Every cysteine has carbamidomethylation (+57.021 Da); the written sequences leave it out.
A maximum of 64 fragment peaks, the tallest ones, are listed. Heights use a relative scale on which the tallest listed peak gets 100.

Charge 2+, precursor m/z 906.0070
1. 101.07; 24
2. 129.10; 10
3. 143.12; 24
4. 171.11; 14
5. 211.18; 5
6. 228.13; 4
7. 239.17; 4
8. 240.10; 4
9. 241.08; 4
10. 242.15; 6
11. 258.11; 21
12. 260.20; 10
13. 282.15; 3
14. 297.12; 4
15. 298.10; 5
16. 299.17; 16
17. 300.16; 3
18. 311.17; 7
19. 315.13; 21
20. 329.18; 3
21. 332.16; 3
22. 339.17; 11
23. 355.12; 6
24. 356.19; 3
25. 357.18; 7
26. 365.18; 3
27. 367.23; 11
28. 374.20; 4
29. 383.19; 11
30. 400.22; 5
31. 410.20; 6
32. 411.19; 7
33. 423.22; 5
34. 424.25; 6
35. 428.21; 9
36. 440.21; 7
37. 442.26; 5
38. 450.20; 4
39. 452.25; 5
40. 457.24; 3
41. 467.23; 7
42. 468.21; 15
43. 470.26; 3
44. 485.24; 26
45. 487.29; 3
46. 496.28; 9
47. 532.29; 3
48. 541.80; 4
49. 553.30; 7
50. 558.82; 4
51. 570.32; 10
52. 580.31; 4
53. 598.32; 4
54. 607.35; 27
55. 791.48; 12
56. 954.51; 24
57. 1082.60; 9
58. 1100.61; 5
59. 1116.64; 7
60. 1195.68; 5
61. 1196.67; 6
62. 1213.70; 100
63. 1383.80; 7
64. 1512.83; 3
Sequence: GLQEGIPPLDRFLDKL
Assignment confidence: 0.99
PTMs: none | Chemical formula: C83H135N21O24 | Bond coverage: 8 of 15 | Order not shown by the fragments: G1-L2, P8-D10, R11-D14, K15-L16
What each peak is: [(260.20, "y2 +KL"), (791.48, "y6"), (1116.64, "y9 +PLD"), (558.82, "y9(2+)"), (1213.70, "y10 +P"), (607.35, "y10(2+)"), (1383.80, "y12 +GI"), (1512.83, "y13 +E"), (171.11, "b2 +GL"), (299.17, "b3 +Q"), (428.21, "b4 +E"), (485.24, "b5 +G"), (598.32, "b6 +I"), (1195.68, "y10-H2O"), (1196.67, "y10-NH3"), (282.15, "b3-NH3"), (410.20, "b4-H2O"), (411.19, "b4-NH3"), (467.23, "b5-H2O"), (468.21, "b5-NH3"), (580.31, "b6-H2O"), (143.12, "a2"), (400.22, "a4"), (457.24, "a5"), (570.32, "a6"), (240.10, "int(QE-H2O)"), (242.15, "int(LQ)"), (258.11, "int(QE)"), (297.12, "int(QEG-H2O)"), (300.16, "int(EGI)"), (315.13, "int(QEG)"), (423.22, "int(PPLD)"), (532.29, "int(LDRF)"), (101.07, "Q immonium")]

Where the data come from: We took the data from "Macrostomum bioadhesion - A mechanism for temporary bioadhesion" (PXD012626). organism=Macrostomum lignano. Sample conditions: strain: DV1. enzyme=trypsin. Instrument = Q Exactive; fragmentation = HCD.